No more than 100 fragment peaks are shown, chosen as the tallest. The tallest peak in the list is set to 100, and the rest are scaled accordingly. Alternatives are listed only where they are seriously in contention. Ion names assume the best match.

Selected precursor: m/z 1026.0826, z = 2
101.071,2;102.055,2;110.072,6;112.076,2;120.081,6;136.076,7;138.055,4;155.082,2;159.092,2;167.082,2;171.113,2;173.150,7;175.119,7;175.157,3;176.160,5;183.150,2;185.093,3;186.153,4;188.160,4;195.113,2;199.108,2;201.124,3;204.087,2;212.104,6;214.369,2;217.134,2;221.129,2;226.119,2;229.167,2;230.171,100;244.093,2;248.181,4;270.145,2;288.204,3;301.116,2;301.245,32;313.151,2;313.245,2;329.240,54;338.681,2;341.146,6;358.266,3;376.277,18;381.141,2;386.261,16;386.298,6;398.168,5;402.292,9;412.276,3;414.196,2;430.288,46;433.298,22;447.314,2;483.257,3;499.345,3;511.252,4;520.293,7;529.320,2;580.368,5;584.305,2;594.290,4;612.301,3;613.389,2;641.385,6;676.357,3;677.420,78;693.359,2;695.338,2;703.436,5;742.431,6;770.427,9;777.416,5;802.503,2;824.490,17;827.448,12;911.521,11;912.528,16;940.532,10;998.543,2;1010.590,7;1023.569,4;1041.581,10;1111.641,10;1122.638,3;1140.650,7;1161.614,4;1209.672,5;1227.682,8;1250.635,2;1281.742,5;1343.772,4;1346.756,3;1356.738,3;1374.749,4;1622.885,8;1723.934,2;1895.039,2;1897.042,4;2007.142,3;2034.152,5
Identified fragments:
376.277	y_1+
433.298	y_2+
580.368	y_3+
677.420	y_4+
824.490	y_5+
911.521	y_6+
1010.590	y_7+
1111.641	y_8+
1281.742	y_10+
329.240	b_1+
430.288	b_2+
641.385	b_4+
770.427	b_5+
827.448	b_6+
940.532	b_7+
1041.581	b_8+
1140.650	b_9+
1227.682	b_10+
1374.749	b_11+
358.266	y_1-H2O+
412.276	b_2-H2O+
1023.569	b_8-H2O+
1122.638	b_9-H2O+
1209.672	b_10-H2O+
1356.738	b_11-H2O+
301.245	a_1+
402.292	a_2+
499.345	a_3+
613.389	a_4+
742.431	a_5+
1346.756	a_11+
171.113	internal-GL
199.108	internal-TP
201.124	internal-TV
212.104	internal-PN
244.093	internal-NE
301.116	internal-NEG
313.151	internal-TPN
341.146	internal-PNE
398.168	internal-PNEG
414.196	internal-NEGL
511.252	internal-PNEGL
612.301	internal-PNEGLT
102.055	imm E
120.081	imm F
230.171	cleaved tag
Call: [+229.1629]-VTPNEGLTVSFPFGK[+229.1629] [secure, 99%]
Mods: a TMT 6/10/11-plex tag on the N-terminus and a TMT 6/10/11-plex tag on K15; Elemental formula: C90[13C]8H153N19[15N]2O26; Calculated mass: 2050.1505 Da; Matched intensity: 74%; Bonds covered: 13 of 14; Neutral mass: 2050.151 Da; Order not fixed by the main ion series: P3-N4

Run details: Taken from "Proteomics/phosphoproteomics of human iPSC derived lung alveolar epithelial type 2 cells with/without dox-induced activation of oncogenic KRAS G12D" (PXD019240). The material is from Homo sapiens. The sample: strain: iPSC line with NKX2-1 GFP and SFTPC tdTomato reporters; material: iPSC-derived alveolar epithelial type 2 cells; genotype: doxycycline-inducible KRAS G12D in AAVS1; extract: whole proteome; tmt mix: doxycycline vs vehicle. Protease for the digest: trypsin. The peptides were measured on Q Exactive HF-X. Fragment m/z values are singly charged equivalents where a charge could be assigned, and as recorded otherwise.